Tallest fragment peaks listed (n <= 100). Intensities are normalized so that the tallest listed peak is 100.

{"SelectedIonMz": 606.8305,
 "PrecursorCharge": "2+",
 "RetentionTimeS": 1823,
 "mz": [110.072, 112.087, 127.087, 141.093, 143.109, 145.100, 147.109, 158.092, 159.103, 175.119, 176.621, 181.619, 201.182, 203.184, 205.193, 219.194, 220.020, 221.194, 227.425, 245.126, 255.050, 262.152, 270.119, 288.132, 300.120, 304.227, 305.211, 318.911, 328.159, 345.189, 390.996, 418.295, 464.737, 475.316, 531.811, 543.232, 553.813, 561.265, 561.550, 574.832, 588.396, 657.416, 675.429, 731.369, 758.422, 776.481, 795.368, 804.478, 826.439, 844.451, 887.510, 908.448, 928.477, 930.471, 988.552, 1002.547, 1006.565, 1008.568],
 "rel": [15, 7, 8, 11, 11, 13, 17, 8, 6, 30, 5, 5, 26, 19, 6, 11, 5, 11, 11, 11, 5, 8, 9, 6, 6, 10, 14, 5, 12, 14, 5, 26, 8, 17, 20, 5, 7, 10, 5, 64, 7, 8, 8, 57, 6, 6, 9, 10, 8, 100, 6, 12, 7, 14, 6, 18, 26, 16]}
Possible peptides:
  (itraq8)-LGLSEM(ox)SR [secure, 99%]
PTMs: an iTRAQ 8-plex tag on the N-terminus and oxidation on M6 | Chemical formula: C43[13C]7H89N14[15N]O17S | Monoisotopic mass: 1211.6487 Da | Precursor error: -1.8 ppm | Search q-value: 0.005 | Measured neutral mass: 1211.646 Da
Assigned peaks: precursor-CH4SO++ 574.83, y7-CH4SO 731.37, y1 175.12, b1 418.30, b2 475.32, y3-CH4SO 345.19, intact tag 305.21, y2-NH3 245.13, b5 804.48, y5-CH4SO 561.27, y7 795.37, y2 262.15, b4-H2O 657.42, y1-NH3 158.09, b4 675.43, Imm-R-NH3 112.09, b3 588.40, a5 776.48, b6-CH4SO 887.51

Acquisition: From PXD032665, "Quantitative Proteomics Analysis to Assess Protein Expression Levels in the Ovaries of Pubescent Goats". Sample organism: Capra hircus. Digestion protease: trypsin. For these measurements the instrument was Q Exactive HF.